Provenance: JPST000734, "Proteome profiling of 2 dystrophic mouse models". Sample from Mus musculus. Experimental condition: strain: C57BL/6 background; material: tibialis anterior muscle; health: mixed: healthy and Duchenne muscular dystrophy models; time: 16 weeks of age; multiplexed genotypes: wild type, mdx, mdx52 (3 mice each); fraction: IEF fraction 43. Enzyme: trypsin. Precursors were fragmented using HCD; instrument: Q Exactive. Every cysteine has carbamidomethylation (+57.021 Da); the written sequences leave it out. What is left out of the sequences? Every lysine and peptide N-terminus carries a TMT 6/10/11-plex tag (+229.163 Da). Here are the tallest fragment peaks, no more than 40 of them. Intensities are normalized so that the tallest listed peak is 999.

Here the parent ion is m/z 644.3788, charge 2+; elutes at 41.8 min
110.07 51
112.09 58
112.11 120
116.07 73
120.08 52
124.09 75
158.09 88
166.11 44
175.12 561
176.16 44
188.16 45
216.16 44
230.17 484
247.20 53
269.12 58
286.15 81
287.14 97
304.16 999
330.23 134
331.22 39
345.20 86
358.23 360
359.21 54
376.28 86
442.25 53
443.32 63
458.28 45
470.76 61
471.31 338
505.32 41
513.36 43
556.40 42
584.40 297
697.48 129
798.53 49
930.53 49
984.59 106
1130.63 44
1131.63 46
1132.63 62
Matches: unknown